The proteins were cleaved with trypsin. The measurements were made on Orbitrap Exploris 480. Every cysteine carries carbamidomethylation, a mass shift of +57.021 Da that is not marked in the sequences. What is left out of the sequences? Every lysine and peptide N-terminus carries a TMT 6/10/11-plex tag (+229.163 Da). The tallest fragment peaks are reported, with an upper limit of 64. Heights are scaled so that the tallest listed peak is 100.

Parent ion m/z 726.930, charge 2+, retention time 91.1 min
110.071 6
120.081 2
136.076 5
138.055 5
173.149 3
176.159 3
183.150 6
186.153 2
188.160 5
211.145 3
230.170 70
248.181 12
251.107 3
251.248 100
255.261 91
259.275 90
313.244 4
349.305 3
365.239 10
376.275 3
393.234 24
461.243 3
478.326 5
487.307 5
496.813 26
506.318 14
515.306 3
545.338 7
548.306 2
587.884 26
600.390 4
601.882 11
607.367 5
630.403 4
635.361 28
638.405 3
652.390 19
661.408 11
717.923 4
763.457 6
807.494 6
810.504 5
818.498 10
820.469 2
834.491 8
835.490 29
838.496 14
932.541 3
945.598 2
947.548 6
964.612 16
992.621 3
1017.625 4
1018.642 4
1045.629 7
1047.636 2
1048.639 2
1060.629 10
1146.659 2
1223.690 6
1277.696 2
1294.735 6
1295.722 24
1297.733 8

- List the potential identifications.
  1) YLEKPITM 0.99

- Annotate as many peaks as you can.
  {"Y immonium": 136.076, "whole tag": 230.170, "y(2)": 251.107, "a(1)": 365.239, "b(1)": 393.234, "y(4)": 461.243, "a(2)": 478.326, "b(4)++": 496.813, "b(2)": 506.318, "b(5)++": 545.338, "internal-LEK": 600.390, "b(6)++": 601.882, "a(3)": 607.367, "b(3)": 635.361, "precursor-H2O++": 717.923, "y(5)": 818.498, "y(6)": 947.548, "b(4)": 992.621, "y(7)": 1060.629}

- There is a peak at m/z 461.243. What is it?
  Identity of m/z 461.243: y(4) - the last 4 residues (PITM), charge 1+.

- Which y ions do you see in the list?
  y2, y4, y5, y6 and y7.

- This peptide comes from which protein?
  Dihydrolipoyllysine-residue acetyltransferase component of pyruvate dehydrogenase complex, mitochondrial (Dlat, Q8BMF4), residues 633 to 640.

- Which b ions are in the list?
  b1, b2, b3, b4, b5 and b6.